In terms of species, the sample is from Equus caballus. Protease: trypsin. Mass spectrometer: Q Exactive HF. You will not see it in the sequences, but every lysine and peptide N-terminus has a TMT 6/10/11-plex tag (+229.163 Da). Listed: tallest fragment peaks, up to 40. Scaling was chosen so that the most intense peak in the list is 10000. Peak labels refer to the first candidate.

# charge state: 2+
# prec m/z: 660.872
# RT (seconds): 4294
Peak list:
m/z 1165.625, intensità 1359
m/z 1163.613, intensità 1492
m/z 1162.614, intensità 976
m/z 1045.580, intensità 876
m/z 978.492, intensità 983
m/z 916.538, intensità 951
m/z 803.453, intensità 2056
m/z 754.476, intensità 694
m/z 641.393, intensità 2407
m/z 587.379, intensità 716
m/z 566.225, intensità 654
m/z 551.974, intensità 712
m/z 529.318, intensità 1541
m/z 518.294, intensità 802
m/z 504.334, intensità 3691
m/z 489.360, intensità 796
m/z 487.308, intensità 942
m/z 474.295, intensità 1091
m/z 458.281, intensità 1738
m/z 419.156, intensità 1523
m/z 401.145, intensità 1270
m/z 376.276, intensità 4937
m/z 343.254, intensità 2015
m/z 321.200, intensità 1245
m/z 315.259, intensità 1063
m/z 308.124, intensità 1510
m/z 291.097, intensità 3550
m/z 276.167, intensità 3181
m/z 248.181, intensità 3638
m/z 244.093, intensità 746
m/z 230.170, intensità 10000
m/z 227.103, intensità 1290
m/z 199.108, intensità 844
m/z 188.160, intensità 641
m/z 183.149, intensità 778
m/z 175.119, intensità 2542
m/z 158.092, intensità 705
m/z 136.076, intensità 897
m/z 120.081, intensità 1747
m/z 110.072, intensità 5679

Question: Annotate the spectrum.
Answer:
y1 +R 175.12
y2 +T 276.17
y4 +LE 518.29
y8 978.49
b1 +L 343.25
b2 +M 474.30
b3 +L 587.38
b5 +SE 803.45
b6 +L 916.54
b7 +E 1045.58
y1-NH3 158.09
a1 315.26
tag ion 230.17

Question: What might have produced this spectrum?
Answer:
1. LMLSELETR (99%)

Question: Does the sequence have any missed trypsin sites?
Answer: It has none.

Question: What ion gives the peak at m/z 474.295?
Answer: m/z 474.295: b2, the first 2 residues (LM), charge 1+.

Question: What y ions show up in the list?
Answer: y1, y2, y4 and y8.